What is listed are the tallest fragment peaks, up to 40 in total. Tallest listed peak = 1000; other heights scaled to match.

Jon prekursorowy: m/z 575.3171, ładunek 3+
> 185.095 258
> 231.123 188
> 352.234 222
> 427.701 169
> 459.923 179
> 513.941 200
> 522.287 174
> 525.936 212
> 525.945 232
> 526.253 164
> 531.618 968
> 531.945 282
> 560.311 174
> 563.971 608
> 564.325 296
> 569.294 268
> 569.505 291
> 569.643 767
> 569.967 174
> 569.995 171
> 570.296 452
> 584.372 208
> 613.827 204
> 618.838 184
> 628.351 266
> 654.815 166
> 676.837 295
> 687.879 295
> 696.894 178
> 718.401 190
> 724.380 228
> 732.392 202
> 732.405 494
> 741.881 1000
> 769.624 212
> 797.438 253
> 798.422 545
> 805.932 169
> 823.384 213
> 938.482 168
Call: KIQELKGSQDKHAEL
Reliability: 90%
Modified residues: none
Elemental formula: C74H126N22O25
Calculated mass: 1722.9264 Da
Matched intensity: 33%
Bonds covered: 5 of 14
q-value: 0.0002
Taxon: Mus musculus
Measured neutral mass: 1722.929 Da
Order taken from the database: Q3-K11, E14-L15
Assigned peaks:
352.234 → b3-H2O
569.643 → parent-NH3³⁺
628.351 → b11²⁺
687.879 → b12-H2O²⁺
696.894 → b12²⁺
732.405 → b13²⁺
741.881 → y13²⁺
798.422 → y14²⁺
823.384 → y7-NH3

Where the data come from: Sample from Mus musculus. Sample details: material: liver; extract: endogenous peptide extract. These are peptides measured without any protease digest. The instrument in this experiment was timsTOF HT.